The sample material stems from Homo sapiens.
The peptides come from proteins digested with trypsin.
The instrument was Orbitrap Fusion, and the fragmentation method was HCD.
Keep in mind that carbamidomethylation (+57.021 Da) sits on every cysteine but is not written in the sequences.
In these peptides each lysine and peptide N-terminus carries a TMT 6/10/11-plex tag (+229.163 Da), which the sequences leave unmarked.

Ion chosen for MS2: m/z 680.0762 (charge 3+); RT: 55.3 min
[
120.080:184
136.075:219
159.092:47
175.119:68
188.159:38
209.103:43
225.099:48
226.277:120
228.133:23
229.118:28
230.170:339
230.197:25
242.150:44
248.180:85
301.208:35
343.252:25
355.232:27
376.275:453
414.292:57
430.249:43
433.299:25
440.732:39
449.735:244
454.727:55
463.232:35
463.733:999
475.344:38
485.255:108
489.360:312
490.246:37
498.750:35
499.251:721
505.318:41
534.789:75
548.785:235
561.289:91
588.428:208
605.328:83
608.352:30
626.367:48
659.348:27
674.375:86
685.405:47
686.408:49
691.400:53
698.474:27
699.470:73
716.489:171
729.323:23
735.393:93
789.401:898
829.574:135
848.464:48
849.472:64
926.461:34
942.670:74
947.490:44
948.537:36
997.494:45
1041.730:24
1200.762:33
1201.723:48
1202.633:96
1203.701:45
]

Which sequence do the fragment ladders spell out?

For precursor m/z 680.0762 and charge 3+: neutral mass 2037.207 Da.

y series, C-terminal residue first, counted from water plus a proton (19.018):
y1 376.275: +357.257 = K(+229.16)
y2 489.360: +113.085 = L/I
y3 588.428: +99.068 = V
y4 716.489: +128.061 = Q
y5 829.574: +113.085 = L/I
y7 1041.730: +212.156 = a gap consistent with L/I + V
From the end of the y ladder to the whole peptide (MH+): 996.48 = residues not identified by this step

Starting from a proton (1.007), the b series reads from the N-terminus:
b1 301.208: +300.201 = A with the terminal +229.16
b2 430.249: +129.041 = E
b3 561.289: +131.040 = M
b4 674.375: +113.086 = L/I
b5 789.401: +115.026 = D
b6 926.461: +137.060 = H
b7 997.494: +71.033 = A

Reading, N- to C-terminus: AEMLDHA[212.156 Da]LQVLK (unresolved stretches are given as masses). L stands for leucine or isoleucine, which have the same mass.

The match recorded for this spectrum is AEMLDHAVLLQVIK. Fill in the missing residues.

The gap of 212.156 is VL, calculated 212.152.
Peptide mass: 2037.206 Da (calculated).

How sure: 0.99
Peak labels: 376.275 (y1) | 489.360 (y2) | 588.428 (y3) | 716.489 (y4) | 829.574 (y5) | 1041.730 (y7) | 301.208 (b1) | 430.249 (b2) | 561.289 (b3) | 674.375 (b4) | 789.401 (b5) | 926.461 (b6) | 463.733 (b6^2) | 997.494 (b7) | 499.251 (b7^2) | 548.785 (b8^2) | 605.328 (b9^2) | 698.474 (y4-18) | 454.727 (b6-18^2) | 490.246 (b7-18^2) | 209.103 (internal HA) | 228.133 (internal QV) | 229.118 (internal LD) | 242.150 (internal LQ) | 355.232 (internal LLQ) | 230.170 (tag ion)